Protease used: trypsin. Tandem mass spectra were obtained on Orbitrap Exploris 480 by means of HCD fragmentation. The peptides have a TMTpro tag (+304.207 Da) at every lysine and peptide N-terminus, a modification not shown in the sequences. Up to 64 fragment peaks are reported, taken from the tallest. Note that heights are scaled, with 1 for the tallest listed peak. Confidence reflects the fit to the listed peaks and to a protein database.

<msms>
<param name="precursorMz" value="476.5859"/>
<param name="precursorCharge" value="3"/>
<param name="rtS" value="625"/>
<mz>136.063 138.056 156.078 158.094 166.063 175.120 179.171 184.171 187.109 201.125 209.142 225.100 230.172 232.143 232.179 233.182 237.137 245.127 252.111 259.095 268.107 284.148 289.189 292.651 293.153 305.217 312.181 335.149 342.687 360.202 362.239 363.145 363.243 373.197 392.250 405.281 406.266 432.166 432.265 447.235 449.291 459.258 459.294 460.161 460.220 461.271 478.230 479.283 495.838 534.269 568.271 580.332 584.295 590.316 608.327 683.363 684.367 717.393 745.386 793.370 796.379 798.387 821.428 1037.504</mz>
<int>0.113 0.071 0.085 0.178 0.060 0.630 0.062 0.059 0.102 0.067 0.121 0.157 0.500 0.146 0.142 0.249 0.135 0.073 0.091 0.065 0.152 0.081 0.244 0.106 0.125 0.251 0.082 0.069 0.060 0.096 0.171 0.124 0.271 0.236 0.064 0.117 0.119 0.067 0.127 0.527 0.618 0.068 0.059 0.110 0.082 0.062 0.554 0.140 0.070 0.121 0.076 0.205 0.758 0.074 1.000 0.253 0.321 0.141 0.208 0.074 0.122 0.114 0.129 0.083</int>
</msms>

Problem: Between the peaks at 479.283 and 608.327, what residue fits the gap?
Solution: For a gap of 129.044, the match is glutamate (E), with residue mass 129.043.

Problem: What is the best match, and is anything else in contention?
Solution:
  SSEHVHSQGR: 99%

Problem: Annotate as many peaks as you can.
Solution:
175.12: y1 +R
232.14: y2 +G
360.20: y3 +Q
447.24: y4 +S
584.30: y5 +H
292.65: y5(2+)
683.36: y6 +V
392.25: b1 +S
479.28: b2 +S
608.33: b3 +E
745.39: b4 +H
373.20: b4(2+)
158.09: y1-17
461.27: b2-18
590.32: b3-18
580.33: a3
717.39: a4
209.14: int HV-28
225.10: int HS
237.14: int HV
305.22: intact tag

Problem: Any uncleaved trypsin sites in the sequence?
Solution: Missed cleavages: none.

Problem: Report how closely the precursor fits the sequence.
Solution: The calculated m/z comes out at 476.5819, for an error of +8.5 ppm.